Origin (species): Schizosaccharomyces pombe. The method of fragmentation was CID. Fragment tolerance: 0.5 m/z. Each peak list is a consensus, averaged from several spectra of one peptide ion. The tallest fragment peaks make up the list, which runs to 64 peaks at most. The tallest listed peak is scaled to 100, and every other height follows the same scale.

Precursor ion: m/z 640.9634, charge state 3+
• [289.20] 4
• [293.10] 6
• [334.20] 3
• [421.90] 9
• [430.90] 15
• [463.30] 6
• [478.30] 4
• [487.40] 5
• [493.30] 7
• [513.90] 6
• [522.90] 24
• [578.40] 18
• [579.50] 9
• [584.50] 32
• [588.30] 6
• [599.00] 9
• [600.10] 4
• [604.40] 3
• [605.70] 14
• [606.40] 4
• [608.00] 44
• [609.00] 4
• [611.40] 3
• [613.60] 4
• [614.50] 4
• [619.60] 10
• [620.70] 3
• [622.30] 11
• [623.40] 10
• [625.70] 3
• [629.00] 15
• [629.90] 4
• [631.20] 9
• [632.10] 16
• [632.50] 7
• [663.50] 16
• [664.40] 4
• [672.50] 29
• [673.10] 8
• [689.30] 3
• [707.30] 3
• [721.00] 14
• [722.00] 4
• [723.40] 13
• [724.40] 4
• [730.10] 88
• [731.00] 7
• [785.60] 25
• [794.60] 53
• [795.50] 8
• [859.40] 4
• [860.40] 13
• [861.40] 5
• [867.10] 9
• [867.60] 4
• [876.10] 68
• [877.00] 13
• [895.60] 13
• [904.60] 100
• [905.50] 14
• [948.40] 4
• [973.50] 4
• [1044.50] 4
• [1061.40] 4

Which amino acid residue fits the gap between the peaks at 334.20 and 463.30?
The two peaks differ by 129.10; this matches glutamate (E), residue mass 129.04.

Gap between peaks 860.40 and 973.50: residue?
They sit 113.10 apart, and that matches leucine or isoleucine (L/I) (residue mass 113.08).

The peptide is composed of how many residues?
Number of residues: 17.

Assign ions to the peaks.
y4: 493.30
y5 +E: 622.30
y6 +T: 723.40
y7 +H: 860.40
y8 +I: 973.50
y8^2+: 487.40
y9 +A: 1044.50
y9^2+: 522.90
y11^2+ +GL: 608.00
y12^2+ +E: 672.50
y13^2+ +D: 730.10
y14^2+ +E: 794.60
y15^2+ +Y: 876.10
y15^3+: 584.50
y16^2+ +G: 904.60
b3 +IGY: 334.20
b4 +E: 463.30
b5 +D: 578.40
b6 +E: 707.30
b9 +GLA: 948.40
b10 +I: 1061.40
y11-H2O^2+: 599.00
y12-H2O^2+: 663.50
y13-H2O^2+: 721.00
y15-H2O^2+: 867.10
y16-H2O^2+: 895.60
b6-H2O: 689.30
b8-H2O: 859.40
y6 isotope: 724.40
y7 isotope: 861.40

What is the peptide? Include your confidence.
IGYEDEGLAIHTESAC[Carbamidomethyl]R 99%